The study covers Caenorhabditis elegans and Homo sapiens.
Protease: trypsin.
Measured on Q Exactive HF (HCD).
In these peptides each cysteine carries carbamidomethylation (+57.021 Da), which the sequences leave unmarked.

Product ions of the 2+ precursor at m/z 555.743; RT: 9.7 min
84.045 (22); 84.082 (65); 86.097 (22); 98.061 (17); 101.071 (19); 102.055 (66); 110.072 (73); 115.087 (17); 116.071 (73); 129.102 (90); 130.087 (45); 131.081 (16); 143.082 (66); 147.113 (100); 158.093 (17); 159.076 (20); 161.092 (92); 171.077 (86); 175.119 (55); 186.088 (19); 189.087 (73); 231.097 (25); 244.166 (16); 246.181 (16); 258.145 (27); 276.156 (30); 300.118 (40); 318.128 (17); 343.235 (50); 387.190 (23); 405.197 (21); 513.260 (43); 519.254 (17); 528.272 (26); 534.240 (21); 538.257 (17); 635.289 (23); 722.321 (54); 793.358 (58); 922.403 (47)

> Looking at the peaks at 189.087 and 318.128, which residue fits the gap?
Here the gap is 129.041, a match for glutamate (E) with its residue mass of 129.043.

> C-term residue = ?
It is lysine (K).

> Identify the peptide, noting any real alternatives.
STEASTEEEK
Confidence in the match: 0.99

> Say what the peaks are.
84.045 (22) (imm(E-H2O)); 84.082 (65) (imm(K-NH3)); 86.097 (22) (?); 98.061 (17) (?); 101.071 (19) (?); 102.055 (66) (imm(E)); 110.072 (73) (?); 115.087 (17) (?); 116.071 (73) (?); 129.102 (90) (y(1)-H2O); 130.087 (45) (y(1)-NH3); 131.081 (16) (internal AS-CO); 143.082 (66) (?); 147.113 (100) (y(1)); 158.093 (17) (?); 159.076 (20) (internal AS); 161.092 (92) (a(2)); 171.077 (86) (b(2)-H2O); 175.119 (55) (?); 186.088 (19) (?); 189.087 (73) (b(2)); 231.097 (25) (internal TE); 244.166 (16) (?); 246.181 (16) (?); 258.145 (27) (y(2)-H2O); 276.156 (30) (y(2)); 300.118 (40) (b(3)-H2O); 318.128 (17) (b(3)); 343.235 (50) (?); 387.190 (23) (y(3)-H2O); 405.197 (21) (y(3)); 513.260 (43) (?); 519.254 (17) (?); 528.272 (26) (?); 534.240 (21) (y(4)); 538.257 (17) (?); 635.289 (23) (y(5)); 722.321 (54) (y(6)); 793.358 (58) (y(7)); 922.403 (47) (y(8))

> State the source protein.
Proteoglycan 4 (CELE_ZC449.5, Q23330, Caenorhabditis elegans), residues 184 to 193.

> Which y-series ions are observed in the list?
y1, y2, y3, y4, y5, y6, y7 and y8.

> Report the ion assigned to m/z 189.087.
The ion at m/z 189.087 is b(2), corresponding to the first 2 residues (ST), charge 1+.

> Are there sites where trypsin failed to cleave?
Missed sites: 0.